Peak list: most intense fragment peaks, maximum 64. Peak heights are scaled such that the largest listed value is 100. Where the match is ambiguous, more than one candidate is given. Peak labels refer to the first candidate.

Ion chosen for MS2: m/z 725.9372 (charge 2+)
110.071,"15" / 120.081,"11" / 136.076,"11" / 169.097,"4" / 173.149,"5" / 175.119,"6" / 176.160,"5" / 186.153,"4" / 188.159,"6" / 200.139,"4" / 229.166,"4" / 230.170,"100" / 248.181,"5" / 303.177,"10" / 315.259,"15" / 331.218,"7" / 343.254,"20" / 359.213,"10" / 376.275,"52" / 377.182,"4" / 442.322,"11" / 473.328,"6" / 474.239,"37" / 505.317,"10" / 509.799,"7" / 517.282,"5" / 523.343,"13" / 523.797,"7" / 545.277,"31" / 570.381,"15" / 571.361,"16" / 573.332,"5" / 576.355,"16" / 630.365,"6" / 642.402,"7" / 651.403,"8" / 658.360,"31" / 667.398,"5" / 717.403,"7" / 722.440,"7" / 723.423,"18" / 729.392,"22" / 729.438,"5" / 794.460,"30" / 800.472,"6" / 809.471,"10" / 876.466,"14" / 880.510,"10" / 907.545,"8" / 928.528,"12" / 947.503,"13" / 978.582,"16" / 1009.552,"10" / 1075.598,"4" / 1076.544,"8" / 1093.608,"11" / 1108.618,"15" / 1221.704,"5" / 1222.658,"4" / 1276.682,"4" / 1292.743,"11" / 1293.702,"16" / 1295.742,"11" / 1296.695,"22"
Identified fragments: 376.28 -> y1 +K[TMT6plex]; 523.34 -> y2 +F; 651.40 -> y3 +Q; 722.44 -> y4 +A; 809.47 -> y5 +S; 880.51 -> y6 +A; 1009.55 -> y7 +E; 1108.62 -> y8 +V; 343.25 -> b1 +[TMT6plex]-L; 442.32 -> b2 +V; 571.36 -> b3 +E; 642.40 -> b4 +A; 729.44 -> b5 +S; 800.47 -> b6 +A; 928.53 -> b7 +Q; 1075.60 -> b8 +F; 315.26 -> a1; 120.08 -> immonium F; 230.17 -> whole tag
Matches:
#1 [TMT6plex]-LVEASAQFK[TMT6plex], 0.99
Modifications: a TMT 6/10/11-plex tag on the N-terminus and a TMT 6/10/11-plex tag on K9
Formula: C61[13C]8H113N13[15N]2O18
Theoretical neutral mass: 1449.8597 Da
Bonds covered: 8 of 8
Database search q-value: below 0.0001
From protein: Solute carrier family 12 member 1 (Slc12a1, P55014)
Neutral mass: 1449.860 Da
Probable co-eluting peptide: [TMT6plex]-EDAIAFAEK[TMT6plex]/2 at m/z 726.41, with 474.24 -> b2; 505.32 -> y2; 545.28 -> b3; 576.36 -> y3; 658.36 -> b4; 723.42 -> y4; 794.46 -> y5; 876.47 -> b6; 907.55 -> y6; 947.50 -> b7; 978.58 -> y7; 1076.54 -> b8; 1093.61 -> y8

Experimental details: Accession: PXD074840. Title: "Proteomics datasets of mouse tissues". Source species: Mus musculus. Experimental condition: strain: C57BL/6N; sex: male and female mixed in TMT set. The peptides come from proteins digested with trypsin. Peptides were fragmented with HCD and the spectra were recorded on Orbitrap Exploris 240.